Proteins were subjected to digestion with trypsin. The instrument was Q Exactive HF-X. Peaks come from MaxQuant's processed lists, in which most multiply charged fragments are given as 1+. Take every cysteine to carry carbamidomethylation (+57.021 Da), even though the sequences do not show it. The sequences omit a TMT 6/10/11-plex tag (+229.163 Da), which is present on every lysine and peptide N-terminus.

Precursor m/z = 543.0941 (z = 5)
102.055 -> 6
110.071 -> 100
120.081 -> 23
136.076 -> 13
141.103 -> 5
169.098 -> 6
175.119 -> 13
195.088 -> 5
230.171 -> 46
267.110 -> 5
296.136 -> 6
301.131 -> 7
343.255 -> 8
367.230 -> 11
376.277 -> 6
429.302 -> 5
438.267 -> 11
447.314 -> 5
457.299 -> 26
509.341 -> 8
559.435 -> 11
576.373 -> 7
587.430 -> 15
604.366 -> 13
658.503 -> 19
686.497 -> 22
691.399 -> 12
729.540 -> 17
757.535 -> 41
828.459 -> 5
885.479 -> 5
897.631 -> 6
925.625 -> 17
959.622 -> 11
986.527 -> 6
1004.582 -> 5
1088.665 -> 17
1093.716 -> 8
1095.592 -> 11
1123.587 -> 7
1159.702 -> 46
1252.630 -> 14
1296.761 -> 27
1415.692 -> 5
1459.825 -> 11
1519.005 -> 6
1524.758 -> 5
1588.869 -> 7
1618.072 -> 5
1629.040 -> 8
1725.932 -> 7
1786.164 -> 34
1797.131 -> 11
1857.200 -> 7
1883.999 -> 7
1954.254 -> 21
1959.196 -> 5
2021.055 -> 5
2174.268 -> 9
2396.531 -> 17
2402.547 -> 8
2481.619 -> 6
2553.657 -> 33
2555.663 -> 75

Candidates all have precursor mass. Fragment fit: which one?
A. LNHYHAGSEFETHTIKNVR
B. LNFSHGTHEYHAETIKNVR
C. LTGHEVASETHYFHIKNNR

Answer: B
Compare the matched b and y ions: 4 for A, 20 for B and 2 for C.

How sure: 0.99
Labelled peaks: y1 175.119, y6 959.622, y7 1088.665, y8 1159.702, y9 1296.761, y10 1459.825, y11 1588.869, y12 1725.932, y14 1883.999, y15 2021.055, b1 343.255, b2 457.299, b3 604.366, b4 691.399, b5 828.459, b6 885.479, b7 986.527, b8 1123.587, b9 1252.630, b10 1415.692, a2 429.302, a3 576.373, a8 1095.592, internal HG 195.088, internal HE 267.110, internal HGT 296.136, internal YH 301.131, immonium E 102.055, immonium H 110.071, immonium F 120.081, immonium Y 136.076, intact tag 230.171